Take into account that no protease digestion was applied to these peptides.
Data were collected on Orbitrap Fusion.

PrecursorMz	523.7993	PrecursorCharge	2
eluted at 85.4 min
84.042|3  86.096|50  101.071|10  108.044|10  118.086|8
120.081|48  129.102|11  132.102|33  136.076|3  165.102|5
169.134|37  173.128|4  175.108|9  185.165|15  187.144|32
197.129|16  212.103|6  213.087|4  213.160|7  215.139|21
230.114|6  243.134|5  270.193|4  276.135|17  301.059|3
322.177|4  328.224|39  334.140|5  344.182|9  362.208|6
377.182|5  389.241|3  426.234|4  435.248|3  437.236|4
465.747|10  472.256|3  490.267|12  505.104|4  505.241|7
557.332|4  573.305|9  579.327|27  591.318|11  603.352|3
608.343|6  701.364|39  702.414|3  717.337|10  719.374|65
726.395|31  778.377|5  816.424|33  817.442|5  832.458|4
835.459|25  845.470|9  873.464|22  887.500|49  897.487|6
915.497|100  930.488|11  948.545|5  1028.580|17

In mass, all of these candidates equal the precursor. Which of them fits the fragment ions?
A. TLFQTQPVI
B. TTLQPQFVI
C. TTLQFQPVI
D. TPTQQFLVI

It's A: TLFQTQPVI.

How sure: confident, 99%
Marked peaks:
y1: 132.10
y3: 328.22
y5: 557.33
y7: 832.46
b2: 215.14
b3: 362.21
b4: 490.27
b5: 591.32
b6: 719.37
b7: 816.42
b8: 915.50
y2-H2O: 213.16
b2-H2O: 197.13
b4-H2O: 472.26
b5-H2O: 573.31
b6-H2O: 701.36
b8-H2O: 897.49
a2: 187.14
a8: 887.50
int(QT-H2O): 212.10
int(QT): 230.11
int(FQ): 276.14
int(FQT): 377.18
int(TQPV): 426.23
int(FQTQ): 505.24
immonium L/I: 86.10
immonium Q: 101.07
immonium F: 120.08
Likely interfering peptide: RLPPDFFGV (2+, m/z 524.29): y1 118.09, y2 175.11, b2 270.19, y3 322.18, b5 579.33, b6 726.40, y7 778.38, b7 873.46, b8 930.49